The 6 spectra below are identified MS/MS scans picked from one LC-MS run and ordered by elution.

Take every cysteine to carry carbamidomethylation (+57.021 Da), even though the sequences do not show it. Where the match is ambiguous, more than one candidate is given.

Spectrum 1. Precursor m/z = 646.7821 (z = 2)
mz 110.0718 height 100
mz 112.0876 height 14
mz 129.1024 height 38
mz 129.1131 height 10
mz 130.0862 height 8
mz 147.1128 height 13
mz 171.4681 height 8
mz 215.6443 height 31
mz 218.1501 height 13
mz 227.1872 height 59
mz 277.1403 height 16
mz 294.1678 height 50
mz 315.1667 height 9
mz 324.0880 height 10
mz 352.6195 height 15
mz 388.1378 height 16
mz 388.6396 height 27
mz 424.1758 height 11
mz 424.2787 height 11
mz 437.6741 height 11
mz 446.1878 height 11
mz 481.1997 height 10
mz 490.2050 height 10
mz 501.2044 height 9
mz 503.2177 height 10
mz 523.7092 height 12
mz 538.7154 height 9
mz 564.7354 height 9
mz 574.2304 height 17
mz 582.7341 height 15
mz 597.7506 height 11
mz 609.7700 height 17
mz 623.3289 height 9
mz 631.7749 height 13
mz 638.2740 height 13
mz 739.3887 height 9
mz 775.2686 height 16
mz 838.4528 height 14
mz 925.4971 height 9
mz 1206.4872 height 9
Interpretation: HRIEDAVSNAK + an iron(III) ion in place of three protons (+52.911 Da) (site open)
P(correct): 0.90
Neutral mass: 1291.550 Da
Interpreted peaks: 110.0718 [imm H], 112.0876 [imm R-NH3], 129.1024 [y1-H2O], 129.1131 [imm R], 130.0862 [y1-NH3], 147.1128 [y1], 218.1501 [y2], 277.1403 [b2-NH3], 294.1678 [b2], 315.1667 [y3-NH3], 352.6195 [b5^2], 388.1378 [b6^2], 437.6741 [b7^2], 638.2740 [parent-NH3^2], 775.2686 [b6]

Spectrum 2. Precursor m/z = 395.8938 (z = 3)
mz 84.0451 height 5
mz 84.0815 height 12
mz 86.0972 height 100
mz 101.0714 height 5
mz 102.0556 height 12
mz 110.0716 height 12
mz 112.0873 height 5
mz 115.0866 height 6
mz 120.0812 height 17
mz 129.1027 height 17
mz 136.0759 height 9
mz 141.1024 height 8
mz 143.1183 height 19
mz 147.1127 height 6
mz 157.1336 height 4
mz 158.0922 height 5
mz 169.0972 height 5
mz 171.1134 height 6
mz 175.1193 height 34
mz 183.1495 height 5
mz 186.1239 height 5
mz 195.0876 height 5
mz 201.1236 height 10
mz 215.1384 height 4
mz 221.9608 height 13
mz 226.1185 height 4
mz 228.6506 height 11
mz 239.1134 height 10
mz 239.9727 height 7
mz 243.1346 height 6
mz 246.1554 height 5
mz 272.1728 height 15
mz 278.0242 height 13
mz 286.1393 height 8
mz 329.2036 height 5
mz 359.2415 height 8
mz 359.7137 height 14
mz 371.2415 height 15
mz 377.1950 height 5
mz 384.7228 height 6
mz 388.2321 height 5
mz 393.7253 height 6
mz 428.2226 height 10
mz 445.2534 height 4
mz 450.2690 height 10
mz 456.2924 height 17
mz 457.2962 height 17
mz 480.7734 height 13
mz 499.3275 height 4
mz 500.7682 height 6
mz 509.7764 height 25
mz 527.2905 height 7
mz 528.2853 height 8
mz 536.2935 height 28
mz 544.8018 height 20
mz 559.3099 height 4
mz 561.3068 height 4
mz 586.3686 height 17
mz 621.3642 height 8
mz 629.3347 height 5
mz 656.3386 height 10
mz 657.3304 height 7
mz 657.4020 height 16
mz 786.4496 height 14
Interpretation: IGDLEASKPVR picked at isotope +1
P(correct): 0.99
PTMs: none; Bonds covered: 9 of 10; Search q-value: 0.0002; From protein: Uroporphyrin-III C-methyltransferase (hemD, Q0RS15); Taxon: Frankia alni; Neutral mass: 1184.660 Da (M+1 peak)
Interpreted peaks: 84.0451 [imm E-H2O], 84.0815 [imm K-NH3], 86.0972 [imm L/I], 102.0556 [imm E], 112.0873 [imm R-NH3], 143.1183 [a2], 158.0922 [y1-NH3], 171.1134 [b2], 175.1193 [y1], 186.1239 [y3^2], 215.1384 [int LE-CO], 243.1346 [int LE], 286.1393 [b3], 329.2036 [y6^2], 371.2415 [y3], 384.7228 [y7-H2O^2], 393.7253 [y7^2], 450.2690 [y8^2], 499.3275 [y4], 527.2905 [y10-H2O^2], 536.2935 [y10^2], 586.3686 [y5], 657.4020 [y6], 786.4496 [y7]

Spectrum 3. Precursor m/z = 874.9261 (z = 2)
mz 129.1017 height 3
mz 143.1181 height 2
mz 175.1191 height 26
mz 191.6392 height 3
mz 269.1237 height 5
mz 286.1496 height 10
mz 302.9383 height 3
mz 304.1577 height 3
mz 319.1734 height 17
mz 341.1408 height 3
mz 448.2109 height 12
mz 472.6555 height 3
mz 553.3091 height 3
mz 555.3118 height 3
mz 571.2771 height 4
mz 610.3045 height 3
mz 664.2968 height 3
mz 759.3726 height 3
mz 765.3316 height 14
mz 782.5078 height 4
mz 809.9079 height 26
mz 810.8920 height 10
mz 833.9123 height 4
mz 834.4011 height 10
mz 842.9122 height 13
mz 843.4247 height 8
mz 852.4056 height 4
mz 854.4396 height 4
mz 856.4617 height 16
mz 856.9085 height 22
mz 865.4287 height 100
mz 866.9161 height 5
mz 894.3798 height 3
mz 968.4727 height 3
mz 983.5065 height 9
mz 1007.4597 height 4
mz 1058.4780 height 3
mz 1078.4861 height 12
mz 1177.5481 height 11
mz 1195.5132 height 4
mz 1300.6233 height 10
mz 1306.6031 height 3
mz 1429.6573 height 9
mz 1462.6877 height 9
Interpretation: ERGVEVALETSEEGSR picked at isotope +1
P(correct): 0.99
PTMs: none; Bonds covered: 12 of 15; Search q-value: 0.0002; From protein: D-3-phosphoglycerate dehydrogenase (serA, Q0RDI9); Taxon: Frankia alni; Neutral mass: 1747.838 Da (M+1 peak)
Interpreted peaks: 175.1191 [y1], 269.1237 [b2-NH3], 286.1496 [b2], 319.1734 [y3], 448.2109 [y4], 571.2771 [b5], 664.2968 [y6], 765.3316 [y7], 809.9079 [y15^2], 865.4287 [parent-H2O^2], 894.3798 [y8], 983.5065 [b9], 1007.4597 [y9], 1078.4861 [y10], 1177.5481 [y11], 1300.6233 [b12], 1306.6031 [y12], 1429.6573 [b13], 1462.6877 [y14]

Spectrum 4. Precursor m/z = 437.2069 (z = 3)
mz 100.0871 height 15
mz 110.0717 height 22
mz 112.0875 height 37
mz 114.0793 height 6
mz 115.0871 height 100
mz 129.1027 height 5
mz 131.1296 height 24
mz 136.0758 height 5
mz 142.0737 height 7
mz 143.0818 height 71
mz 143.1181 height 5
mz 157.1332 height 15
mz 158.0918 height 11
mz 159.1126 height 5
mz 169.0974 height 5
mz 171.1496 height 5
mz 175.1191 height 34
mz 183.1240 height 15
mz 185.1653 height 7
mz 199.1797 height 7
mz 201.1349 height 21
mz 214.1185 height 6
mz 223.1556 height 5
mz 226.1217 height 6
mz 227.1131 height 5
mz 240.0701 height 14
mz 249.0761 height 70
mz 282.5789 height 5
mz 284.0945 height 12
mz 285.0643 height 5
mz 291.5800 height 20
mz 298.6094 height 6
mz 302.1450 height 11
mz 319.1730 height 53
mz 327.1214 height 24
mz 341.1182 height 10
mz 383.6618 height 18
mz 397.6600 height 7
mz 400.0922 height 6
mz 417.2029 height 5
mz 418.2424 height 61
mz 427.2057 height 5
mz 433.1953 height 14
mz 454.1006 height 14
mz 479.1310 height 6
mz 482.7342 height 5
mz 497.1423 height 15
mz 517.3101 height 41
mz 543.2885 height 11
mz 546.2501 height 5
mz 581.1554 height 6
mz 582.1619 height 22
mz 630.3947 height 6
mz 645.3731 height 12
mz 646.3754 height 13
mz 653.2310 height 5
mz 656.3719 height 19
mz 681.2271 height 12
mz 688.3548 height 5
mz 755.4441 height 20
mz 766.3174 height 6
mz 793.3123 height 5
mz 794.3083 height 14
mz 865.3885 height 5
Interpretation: AAADAQVLVVGSR and an iron(III) ion in place of three protons (+52.911 Da), position not fixed by the fragments
P(correct): 0.90
From protein: Stress-inducible protein putative adenine nucleotide-binding domain (FRAAL4243, Q0RHY8); Taxon: Frankia alni; Neutral mass: 1308.599 Da
Interpreted peaks: 112.0875 [imm R-NH3], 115.0871 [a2], 143.0818 [b2], 158.0918 [y1-NH3], 175.1191 [y1], 214.1185 [b3], 302.1450 [y3-NH3], 319.1730 [y3], 418.2424 [y4], 517.3101 [y5], 581.1554 [b6], 630.3947 [y6], 793.3123 [b8]

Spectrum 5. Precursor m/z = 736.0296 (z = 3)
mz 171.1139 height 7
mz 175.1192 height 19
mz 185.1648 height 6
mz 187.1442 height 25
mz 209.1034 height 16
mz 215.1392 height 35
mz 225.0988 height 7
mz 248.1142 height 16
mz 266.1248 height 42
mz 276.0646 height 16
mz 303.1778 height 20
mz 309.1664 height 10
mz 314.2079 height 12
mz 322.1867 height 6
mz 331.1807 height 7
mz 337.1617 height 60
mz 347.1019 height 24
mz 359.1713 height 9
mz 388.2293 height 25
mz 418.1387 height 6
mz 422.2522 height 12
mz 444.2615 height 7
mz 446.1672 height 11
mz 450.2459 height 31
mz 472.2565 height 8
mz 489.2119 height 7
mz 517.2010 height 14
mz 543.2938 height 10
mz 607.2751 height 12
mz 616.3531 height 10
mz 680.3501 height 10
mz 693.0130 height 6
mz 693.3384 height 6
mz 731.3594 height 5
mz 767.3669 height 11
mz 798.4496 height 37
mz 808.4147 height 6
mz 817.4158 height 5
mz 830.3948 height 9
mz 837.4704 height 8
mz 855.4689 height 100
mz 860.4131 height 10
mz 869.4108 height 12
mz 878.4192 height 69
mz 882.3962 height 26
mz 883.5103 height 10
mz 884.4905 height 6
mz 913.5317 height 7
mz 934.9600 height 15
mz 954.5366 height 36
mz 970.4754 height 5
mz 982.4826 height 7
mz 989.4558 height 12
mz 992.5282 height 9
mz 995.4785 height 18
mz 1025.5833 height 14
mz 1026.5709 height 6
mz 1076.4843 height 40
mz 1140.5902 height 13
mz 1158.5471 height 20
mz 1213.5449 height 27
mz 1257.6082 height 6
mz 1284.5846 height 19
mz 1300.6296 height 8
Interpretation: GAHALPGGFLAHSEEDLDAAAR picked at isotope +1
P(correct): 0.99
PTMs: none; Bonds covered: 13 of 21; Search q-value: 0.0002; From protein: DNA hydrolase (FRAAL3912, Q0RIW0); Taxon: Frankia alni; Neutral mass: 2205.067 Da (M+1 peak)
Interpreted peaks: 175.1192 [y1], 209.1034 [int AH], 225.0988 [int HS], 248.1142 [b3-H2O], 266.1248 [b3], 309.1664 [a4], 322.1867 [int HAL], 337.1617 [b4], 359.1713 [int PGGF], 388.2293 [y4], 422.2522 [a5], 450.2459 [b5], 472.2565 [int PGGFL], 543.2938 [int PGGFLA], 607.2751 [y11^2], 693.0130 [y20^3], 731.3594 [y7], 808.4147 [b9], 860.4131 [y8], 869.4108 [y17-H2O^2], 878.4192 [y17^2], 934.9600 [y18^2], 970.4754 [y19^2], 989.4558 [y9], 992.5282 [b11], 1076.4843 [y10], 1213.5449 [y11], 1284.5846 [y12]

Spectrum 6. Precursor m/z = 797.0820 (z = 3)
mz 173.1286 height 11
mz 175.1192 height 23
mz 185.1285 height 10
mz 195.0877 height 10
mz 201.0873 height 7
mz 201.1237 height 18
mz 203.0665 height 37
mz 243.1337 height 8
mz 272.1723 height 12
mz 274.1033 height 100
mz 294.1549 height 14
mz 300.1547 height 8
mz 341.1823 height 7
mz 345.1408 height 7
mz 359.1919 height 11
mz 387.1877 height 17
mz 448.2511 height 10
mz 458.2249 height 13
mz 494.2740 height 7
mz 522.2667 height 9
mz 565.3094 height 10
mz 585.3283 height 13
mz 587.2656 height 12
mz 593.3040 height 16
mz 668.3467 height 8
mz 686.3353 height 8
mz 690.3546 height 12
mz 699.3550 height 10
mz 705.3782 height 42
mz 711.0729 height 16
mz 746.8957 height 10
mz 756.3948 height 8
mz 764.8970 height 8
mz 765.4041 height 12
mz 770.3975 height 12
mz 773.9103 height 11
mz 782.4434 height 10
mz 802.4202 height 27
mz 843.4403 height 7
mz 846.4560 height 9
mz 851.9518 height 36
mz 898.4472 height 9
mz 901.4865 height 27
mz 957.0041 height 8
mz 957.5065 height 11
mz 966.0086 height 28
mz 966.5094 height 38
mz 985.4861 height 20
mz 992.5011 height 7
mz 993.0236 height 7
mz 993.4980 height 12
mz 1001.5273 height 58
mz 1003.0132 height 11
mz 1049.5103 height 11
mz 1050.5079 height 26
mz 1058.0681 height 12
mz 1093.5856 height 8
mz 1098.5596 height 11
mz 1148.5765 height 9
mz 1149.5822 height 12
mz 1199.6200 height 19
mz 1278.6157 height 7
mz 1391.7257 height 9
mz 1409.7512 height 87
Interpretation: SDALAEVVGHPLTLSQANHSVSR picked at isotope +1
P(correct): 0.99
PTMs: none; Bonds covered: 17 of 22; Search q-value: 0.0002; From protein: dTDP-4-dehydrorhamnose 3,5-epimerase (dTDP-4-keto-6-deoxyglucose 3,5-epimerase) (dTDP-L-rhamnose synthetase) (rfbC, Q0RD59); Taxon: Frankia alni; Neutral mass: 2388.224 Da (M+1 peak)
Interpreted peaks: 173.1286 [int LS-CO], 175.1192 [y1], 185.1285 [int AL], 195.0877 [int GH], 201.0873 [int AE], 201.1237 [int LS], 203.0665 [b2], 274.1033 [b3], 294.1549 [int VGH], 300.1547 [int DAL], 359.1919 [a4], 387.1877 [b4], 448.2511 [y4], 458.2249 [b5], 587.2656 [b6], 686.3353 [b7], 699.3550 [y6], 705.3782 [y13^2], 764.8970 [y14-H2O^2], 765.4041 [y14-H2O^2 13C], 770.3975 [y7], 773.9103 [y14^2], 802.4202 [y15^2], 843.4403 [y16-NH3^2], 851.9518 [y16^2], 898.4472 [y8], 901.4865 [y17^2], 957.0041 [y18-H2O^2], 957.5065 [y18-H2O^2 13C], 966.0086 [y18^2], 966.5094 [y18^2 13C], 985.4861 [y9], 1001.5273 [y19^2], 1058.0681 [y20^2], 1093.5856 [y21^2], 1098.5596 [y10], 1199.6200 [y11], 1409.7512 [y13]

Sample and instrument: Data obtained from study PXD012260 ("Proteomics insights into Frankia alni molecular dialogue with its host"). organism=Frankia alni ACN14a. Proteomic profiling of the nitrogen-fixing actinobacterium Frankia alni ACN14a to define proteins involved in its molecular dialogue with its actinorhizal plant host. Sample conditions: strain: ACN14a. Proteins were cut into peptides with trypsin. The instrument was Q Exactive.